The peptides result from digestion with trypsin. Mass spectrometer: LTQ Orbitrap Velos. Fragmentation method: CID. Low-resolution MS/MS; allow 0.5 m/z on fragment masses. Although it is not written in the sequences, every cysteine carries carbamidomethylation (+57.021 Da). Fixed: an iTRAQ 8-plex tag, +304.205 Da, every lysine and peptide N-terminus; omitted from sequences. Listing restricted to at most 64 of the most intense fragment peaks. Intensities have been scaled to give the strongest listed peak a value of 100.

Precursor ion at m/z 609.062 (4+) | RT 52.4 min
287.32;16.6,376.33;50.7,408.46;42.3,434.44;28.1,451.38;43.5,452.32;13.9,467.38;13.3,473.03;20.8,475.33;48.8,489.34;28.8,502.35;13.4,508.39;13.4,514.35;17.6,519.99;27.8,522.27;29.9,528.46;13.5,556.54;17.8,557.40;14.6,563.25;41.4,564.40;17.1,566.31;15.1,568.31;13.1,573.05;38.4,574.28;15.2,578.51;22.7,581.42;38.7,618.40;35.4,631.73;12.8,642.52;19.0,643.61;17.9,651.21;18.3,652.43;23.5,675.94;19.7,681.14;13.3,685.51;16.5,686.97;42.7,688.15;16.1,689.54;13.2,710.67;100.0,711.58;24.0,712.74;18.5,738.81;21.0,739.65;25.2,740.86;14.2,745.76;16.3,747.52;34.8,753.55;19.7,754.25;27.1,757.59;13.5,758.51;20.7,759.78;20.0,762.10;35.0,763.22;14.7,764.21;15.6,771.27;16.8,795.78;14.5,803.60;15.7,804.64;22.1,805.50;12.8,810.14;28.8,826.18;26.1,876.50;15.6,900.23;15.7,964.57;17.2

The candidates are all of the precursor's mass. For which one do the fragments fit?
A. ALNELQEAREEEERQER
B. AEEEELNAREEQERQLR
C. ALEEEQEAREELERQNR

The answer is C.

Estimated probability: 99%
Peak assignments: b1 at 376.33; y16+++ at 686.97; y6++ at 408.46; y13+++ at 563.25; y4 at 573.05; b3 at 618.40; b4 at 747.52; b11++ at 810.14; b2 at 489.34; b5 at 876.50; b9++ at 681.14